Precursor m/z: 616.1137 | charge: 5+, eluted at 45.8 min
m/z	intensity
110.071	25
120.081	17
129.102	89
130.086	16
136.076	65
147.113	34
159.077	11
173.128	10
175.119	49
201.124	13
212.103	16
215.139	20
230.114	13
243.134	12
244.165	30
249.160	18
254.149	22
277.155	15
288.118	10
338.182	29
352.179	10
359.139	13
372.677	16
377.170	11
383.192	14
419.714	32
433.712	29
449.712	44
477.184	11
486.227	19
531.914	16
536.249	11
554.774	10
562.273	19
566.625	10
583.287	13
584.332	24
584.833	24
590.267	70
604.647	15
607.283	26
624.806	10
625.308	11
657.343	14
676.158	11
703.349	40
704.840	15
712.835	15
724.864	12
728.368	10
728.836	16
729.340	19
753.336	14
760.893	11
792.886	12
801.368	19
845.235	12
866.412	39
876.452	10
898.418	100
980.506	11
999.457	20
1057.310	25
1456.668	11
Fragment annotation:
147.11: y1 +K
536.25: y4 +C[Carbamidomethyl]TQ
607.28: y5 +A
372.68: y6²⁺ +H
801.37: y7 +G
898.42: y8 +P
449.71: y8²⁺
999.46: y9 +T
1456.67: y13
728.84: y13²⁺
486.23: y13³⁺
792.89: y14²⁺ +K
566.63: y15³⁺ +L
201.12: b2 +LS
590.27: b5 +DHH
703.35: b6 +I
352.18: b6²⁺
866.41: b7 +Y
433.71: b7²⁺
554.77: b9²⁺ +LE
583.29: b10²⁺ +G
129.10: y1-H2O
130.09: y1-NH3
624.81: b11-H2O²⁺
173.13: a2
562.27: a5
159.08: internal GT
212.10: internal PN
215.14: internal TL
230.11: internal TQ
243.13: internal LE
249.16: internal IY-CO
277.16: internal IY
288.12: internal EGT
359.14: internal PNM[Oxidation]
477.18: internal SDHH
110.07: H immonium
136.08: Y immonium
625.31: b11-H2O²⁺ isotope
729.34: y13²⁺ isotope
Proposed sequence: LSDHHIYLEGTLLKPNM[Oxidation]VTPGHAC[Carbamidomethyl]TQK
Confidence in the match: 0.99
Chemical formula: C134H214N38O41S2; Share of listed intensity explained: 69%; Taxon: Homo sapiens

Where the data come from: Species sampled: Homo sapiens. Conditions of this sample: clinical group: histologically normal; time: adult; material: frontal cortex; extract: basic reversed-phase peptide fractionation; method: basic reversed-phase fractionation, LTQ Orbitrap Elite; fraction: 04. MS/MS fragmentation: HCD.